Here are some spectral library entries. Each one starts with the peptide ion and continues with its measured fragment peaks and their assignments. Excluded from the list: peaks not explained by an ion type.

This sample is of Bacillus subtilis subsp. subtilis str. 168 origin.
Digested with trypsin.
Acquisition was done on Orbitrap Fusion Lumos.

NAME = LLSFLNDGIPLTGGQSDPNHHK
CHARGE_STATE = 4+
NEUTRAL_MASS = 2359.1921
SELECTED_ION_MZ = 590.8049
mz	INTENSITY	label
171.113	2.5	internal-GI
183.149	6.4	internal-IP-CO
199.180	4.0	a2+
211.144	3.8	internal-IP
227.175	3.0	b2+
284.171	1.8	y2+
316.667	4.9	y5++
463.229	74.2	y13+++
538.747	3.1	y10++
574.361	1.6	b5+
632.327	8.8	y5+
645.813	5.2	y12++
685.334	4.3	y13-H2O++
685.830	4.7	y13-NH3++
694.339	100.0	y13++
712.016	3.8	y20+++
779.392	1.5	y15++
785.421	2.1	b7-H2O+
842.440	4.8	b8-H2O+
843.425	7.8	b8-NH3+
860.451	24.6	b8+
945.539	1.9	a9+
955.523	3.0	b9-H2O+
956.513	4.0	b9-NH3+
973.535	9.6	b9+
1076.489	2.1	y10+
1177.531	2.3	y11+
Posterior probability: 99%

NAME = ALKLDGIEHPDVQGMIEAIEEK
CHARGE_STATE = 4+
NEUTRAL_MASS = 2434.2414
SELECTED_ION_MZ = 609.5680
mz	INTENSITY	label
157.133	5.6	a2+
243.134	8.5	internal-IE
276.155	10.9	y2+
387.188	8.4	y3-H2O+
405.198	11.1	y3+
416.227	15.3	y7++
472.921	6.5	b13+++
491.928	9.9	b14+++
518.282	13.2	y4+
535.608	10.9	b15+++
573.303	8.0	b16+++
589.319	31.1	y5+
595.316	4.9	b11++
595.816	6.8	b11++ isotope
616.317	7.9	b17+++
616.651	10.1	b17+++ isotope
639.997	7.7	b18+++
644.848	19.7	b12++
700.350	6.9	y6-H2O+
708.878	9.6	b13++
718.362	79.6	y6+
737.388	100.0	b14++
794.399	4.5	b15-NH3++
802.908	95.0	b15++
814.420	11.3	y7-NH3+
831.445	37.5	y7+
859.450	21.3	b16++
923.972	3.8	b17++
977.538	5.6	b9+
1019.505	10.6	y9+
Posterior probability: 99%